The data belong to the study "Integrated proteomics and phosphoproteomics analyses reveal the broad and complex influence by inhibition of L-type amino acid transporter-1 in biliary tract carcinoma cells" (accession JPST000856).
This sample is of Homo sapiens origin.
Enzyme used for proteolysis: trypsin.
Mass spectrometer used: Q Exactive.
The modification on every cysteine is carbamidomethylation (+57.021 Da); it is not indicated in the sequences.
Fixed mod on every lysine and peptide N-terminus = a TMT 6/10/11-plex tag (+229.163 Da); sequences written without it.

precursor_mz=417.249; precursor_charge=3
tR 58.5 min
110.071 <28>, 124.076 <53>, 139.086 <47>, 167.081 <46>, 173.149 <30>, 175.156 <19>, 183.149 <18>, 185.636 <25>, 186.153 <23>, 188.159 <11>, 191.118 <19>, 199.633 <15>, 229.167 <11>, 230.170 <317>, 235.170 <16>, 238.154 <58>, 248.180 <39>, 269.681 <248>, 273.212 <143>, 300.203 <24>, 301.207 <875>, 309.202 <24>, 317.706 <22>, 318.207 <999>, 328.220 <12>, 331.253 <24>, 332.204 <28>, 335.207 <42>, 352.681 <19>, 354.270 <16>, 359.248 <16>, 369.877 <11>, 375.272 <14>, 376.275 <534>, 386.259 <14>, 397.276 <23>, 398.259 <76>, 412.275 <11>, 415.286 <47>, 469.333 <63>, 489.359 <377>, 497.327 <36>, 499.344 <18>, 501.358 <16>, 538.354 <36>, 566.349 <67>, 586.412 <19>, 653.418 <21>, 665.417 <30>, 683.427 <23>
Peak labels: 376.275 -> y1 | 489.359 -> y2 | 586.412 -> y3 | 301.207 -> b1 | 398.259 -> b2 | 497.327 -> b3 | 359.248 -> y1-NH3 | 328.220 -> y4-H3PO4²⁺ | 566.349 -> b4-H3PO4 | 273.212 -> a1 | 469.333 -> a3 | 230.170 -> whole tag
Interpretation: APVS[+79.9663]PLK, 99%
Modifications: phosphorylation on S4
Explained intensity: 54%
Bonds covered: 6 of 6
Protein: Ribosomal protein S6 kinase beta-2 (RPS6KB2, Q9UBS0)
Location: 420-426
Observed mass: 1248.725 Da